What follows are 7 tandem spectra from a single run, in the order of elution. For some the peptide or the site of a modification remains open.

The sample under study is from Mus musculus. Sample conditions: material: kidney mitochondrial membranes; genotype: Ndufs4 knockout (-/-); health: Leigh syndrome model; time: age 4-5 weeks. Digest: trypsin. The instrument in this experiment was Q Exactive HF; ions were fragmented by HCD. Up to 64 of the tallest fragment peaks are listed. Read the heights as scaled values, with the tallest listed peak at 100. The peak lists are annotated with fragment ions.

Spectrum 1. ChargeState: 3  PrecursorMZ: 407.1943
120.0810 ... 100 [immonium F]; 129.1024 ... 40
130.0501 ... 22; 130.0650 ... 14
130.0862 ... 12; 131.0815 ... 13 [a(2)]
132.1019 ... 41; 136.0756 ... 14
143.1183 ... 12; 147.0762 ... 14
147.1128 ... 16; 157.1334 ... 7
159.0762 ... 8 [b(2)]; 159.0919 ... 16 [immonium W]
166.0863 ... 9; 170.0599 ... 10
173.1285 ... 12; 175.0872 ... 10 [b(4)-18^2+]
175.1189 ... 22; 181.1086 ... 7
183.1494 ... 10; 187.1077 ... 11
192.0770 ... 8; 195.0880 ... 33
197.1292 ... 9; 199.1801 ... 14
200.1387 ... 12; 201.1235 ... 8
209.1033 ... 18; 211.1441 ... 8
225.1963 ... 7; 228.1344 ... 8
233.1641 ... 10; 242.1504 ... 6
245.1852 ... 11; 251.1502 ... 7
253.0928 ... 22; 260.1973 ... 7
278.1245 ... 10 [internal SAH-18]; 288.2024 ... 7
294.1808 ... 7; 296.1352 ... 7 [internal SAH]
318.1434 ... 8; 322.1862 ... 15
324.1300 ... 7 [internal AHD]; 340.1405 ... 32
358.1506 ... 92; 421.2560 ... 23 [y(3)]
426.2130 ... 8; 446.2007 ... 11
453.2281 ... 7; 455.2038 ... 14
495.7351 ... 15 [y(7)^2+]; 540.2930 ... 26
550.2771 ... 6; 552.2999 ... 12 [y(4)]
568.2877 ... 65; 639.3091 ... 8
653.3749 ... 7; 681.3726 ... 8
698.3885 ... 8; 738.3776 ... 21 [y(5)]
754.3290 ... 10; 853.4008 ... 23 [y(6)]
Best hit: ASAHDWMFRV [95%]
Calculated monoisotopic mass: 1218.5604 Da
Mass error: +0.5 ppm
Organism: Mus musculus
Termini: one end was not made by the enzyme
Residues the ladder does not order: A1-S2, F8-V10

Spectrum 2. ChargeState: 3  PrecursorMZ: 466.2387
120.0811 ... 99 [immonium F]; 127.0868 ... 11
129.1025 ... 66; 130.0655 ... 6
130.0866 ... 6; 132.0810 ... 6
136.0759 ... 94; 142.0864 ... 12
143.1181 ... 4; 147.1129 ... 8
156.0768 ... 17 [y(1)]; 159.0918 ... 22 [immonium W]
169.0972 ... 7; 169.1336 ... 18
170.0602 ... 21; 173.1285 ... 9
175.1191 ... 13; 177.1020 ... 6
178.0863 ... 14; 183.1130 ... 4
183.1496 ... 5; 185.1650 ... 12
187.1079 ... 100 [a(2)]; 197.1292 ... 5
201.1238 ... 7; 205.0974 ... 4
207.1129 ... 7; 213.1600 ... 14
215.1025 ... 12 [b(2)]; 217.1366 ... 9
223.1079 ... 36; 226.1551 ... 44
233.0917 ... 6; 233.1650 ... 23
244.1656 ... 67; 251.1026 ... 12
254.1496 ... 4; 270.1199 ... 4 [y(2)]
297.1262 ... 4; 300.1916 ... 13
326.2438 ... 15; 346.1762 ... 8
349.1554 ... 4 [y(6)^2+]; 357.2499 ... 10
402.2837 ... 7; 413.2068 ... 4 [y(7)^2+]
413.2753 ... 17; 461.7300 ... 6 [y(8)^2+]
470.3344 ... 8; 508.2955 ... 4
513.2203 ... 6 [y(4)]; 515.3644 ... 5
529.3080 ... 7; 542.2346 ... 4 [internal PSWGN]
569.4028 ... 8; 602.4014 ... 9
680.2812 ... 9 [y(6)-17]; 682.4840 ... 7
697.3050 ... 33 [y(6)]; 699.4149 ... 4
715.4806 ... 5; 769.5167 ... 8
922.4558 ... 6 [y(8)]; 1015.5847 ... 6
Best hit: DVFLPKPSWGNH [90%]
Calculated monoisotopic mass: 1395.6935 Da
Mass error: +0.5 ppm
Organism: Mus musculus
Termini: one end was not made by the enzyme
Residues the ladder does not order: D1-V2, F3-L4, P7-S8, W9-G10

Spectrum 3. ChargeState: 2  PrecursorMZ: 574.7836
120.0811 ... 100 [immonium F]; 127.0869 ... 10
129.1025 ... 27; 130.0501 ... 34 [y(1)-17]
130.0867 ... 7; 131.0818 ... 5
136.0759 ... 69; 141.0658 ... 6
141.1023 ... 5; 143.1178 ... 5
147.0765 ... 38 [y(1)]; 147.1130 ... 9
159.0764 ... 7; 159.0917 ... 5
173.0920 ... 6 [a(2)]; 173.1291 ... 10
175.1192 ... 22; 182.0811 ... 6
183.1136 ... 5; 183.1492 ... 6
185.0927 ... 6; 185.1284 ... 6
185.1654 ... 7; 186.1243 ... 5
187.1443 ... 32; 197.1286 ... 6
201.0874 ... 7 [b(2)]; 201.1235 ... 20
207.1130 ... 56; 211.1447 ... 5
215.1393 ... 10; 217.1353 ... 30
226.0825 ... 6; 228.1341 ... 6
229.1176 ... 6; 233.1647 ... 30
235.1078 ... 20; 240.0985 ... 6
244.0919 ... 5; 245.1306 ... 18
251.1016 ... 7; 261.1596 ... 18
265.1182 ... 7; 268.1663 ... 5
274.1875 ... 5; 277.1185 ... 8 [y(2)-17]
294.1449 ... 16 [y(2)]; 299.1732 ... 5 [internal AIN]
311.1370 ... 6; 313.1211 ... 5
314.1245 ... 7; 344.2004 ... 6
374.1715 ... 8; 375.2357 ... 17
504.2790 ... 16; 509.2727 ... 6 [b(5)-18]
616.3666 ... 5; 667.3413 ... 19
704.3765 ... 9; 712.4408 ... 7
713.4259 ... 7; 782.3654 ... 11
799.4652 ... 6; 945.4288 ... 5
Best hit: EAINVEQAFQ [35%]

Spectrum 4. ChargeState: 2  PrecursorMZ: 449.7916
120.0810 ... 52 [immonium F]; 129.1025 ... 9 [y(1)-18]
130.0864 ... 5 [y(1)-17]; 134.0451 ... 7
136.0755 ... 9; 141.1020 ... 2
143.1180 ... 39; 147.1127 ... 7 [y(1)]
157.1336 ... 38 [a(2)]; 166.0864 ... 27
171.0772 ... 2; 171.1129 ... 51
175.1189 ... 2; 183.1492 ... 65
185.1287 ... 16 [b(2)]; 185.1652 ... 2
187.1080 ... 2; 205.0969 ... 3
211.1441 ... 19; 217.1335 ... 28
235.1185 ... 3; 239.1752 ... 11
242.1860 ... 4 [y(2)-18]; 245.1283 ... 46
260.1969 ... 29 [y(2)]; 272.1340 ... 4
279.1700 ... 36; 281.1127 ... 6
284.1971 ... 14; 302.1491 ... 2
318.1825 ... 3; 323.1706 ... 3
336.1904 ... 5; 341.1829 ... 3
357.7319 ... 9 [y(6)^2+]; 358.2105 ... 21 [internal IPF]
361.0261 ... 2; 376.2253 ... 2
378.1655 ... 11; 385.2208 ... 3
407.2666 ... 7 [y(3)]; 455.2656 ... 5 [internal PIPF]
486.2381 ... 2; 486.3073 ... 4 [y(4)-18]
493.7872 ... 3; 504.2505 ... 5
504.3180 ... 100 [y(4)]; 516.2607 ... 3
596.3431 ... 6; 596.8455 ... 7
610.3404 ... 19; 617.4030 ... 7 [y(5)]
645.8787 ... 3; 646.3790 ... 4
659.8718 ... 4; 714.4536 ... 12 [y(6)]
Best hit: IAPIPFLK [99%]
Calculated monoisotopic mass: 897.5688 Da
Mass error: -0.1 ppm
Organism: Mus musculus
Termini: one end was not made by the enzyme
Residues the ladder does not order: I1-A2

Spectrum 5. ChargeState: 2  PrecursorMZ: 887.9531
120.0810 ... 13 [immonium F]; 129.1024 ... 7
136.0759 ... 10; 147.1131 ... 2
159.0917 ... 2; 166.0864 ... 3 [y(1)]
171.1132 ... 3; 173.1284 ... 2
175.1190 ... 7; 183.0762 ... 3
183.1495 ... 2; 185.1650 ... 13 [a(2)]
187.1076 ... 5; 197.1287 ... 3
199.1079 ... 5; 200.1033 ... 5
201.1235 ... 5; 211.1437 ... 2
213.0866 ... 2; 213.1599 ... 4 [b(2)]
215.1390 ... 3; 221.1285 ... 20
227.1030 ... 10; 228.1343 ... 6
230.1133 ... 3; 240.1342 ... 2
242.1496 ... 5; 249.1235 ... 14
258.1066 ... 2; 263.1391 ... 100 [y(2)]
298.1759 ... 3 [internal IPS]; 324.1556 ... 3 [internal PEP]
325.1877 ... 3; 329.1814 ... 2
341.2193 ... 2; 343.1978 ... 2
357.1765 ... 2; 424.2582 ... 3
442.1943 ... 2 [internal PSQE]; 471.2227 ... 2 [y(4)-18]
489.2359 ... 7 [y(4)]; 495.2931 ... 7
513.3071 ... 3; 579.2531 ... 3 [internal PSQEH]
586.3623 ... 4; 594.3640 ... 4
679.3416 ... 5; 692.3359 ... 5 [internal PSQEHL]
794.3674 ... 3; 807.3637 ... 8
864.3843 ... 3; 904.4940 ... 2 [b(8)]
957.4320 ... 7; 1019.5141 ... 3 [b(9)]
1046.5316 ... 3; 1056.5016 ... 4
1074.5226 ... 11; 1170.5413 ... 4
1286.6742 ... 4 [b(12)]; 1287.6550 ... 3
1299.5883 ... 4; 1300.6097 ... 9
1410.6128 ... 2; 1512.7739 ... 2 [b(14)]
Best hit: VIPSQEHLDGPLPEPF [75%]

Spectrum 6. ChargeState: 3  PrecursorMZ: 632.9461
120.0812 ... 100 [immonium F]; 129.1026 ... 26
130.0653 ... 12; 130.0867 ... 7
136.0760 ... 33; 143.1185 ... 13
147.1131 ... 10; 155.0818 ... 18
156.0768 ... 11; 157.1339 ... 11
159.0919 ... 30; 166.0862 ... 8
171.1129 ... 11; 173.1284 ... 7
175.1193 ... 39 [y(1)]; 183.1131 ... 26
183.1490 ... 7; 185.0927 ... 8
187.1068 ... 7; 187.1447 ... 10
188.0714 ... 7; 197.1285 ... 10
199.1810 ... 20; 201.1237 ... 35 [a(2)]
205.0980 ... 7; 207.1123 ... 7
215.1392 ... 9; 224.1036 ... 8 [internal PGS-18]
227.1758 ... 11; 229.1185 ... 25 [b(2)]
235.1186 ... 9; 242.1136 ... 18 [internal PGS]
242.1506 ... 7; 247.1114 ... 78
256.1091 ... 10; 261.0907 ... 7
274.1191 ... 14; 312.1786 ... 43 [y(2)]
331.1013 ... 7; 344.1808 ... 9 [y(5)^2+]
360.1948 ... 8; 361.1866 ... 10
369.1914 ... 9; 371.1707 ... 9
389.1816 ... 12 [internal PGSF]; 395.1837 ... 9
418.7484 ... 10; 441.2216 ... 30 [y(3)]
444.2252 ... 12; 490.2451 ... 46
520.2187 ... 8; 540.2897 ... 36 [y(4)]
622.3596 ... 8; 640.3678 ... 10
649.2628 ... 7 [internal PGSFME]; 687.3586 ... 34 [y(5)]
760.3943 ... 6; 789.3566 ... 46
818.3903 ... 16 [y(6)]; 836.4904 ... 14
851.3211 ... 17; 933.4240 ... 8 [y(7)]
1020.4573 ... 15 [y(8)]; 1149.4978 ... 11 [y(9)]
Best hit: LDPGSFMESDMFVEHR [99%]
Calculated monoisotopic mass: 1895.8182 Da
Mass error: -0.9 ppm
Organism: Mus musculus
Termini: one end was not made by the enzyme
Residues the ladder does not order: L1-D2, P3-M7

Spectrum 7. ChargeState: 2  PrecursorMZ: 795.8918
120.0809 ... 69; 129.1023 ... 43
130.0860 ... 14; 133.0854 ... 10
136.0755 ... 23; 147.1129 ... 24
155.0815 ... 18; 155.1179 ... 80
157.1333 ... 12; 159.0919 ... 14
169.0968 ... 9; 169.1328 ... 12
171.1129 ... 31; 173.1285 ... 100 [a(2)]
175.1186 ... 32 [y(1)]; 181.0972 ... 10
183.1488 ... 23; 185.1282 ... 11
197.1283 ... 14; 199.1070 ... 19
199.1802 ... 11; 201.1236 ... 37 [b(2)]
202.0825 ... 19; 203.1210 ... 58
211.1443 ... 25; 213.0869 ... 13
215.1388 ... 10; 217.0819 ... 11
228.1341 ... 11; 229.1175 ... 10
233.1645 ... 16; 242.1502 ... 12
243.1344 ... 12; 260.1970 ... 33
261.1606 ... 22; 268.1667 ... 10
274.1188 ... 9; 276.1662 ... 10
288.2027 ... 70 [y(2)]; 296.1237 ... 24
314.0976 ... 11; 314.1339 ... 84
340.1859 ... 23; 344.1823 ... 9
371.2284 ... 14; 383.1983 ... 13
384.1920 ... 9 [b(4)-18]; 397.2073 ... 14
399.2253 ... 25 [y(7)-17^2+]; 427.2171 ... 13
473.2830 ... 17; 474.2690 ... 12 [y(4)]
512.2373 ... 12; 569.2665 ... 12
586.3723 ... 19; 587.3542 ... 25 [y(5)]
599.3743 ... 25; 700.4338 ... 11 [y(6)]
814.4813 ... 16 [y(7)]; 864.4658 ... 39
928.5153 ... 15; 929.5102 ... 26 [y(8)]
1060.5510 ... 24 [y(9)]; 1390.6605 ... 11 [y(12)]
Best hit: SLNSEMDNILAN[Deamidated]LR [98%]
Calculated monoisotopic mass: 1589.7719 Da
Mass error: -1.8 ppm
Organism: Mus musculus
Residues the ladder does not order: S1-L2, N3-E5, A11-N12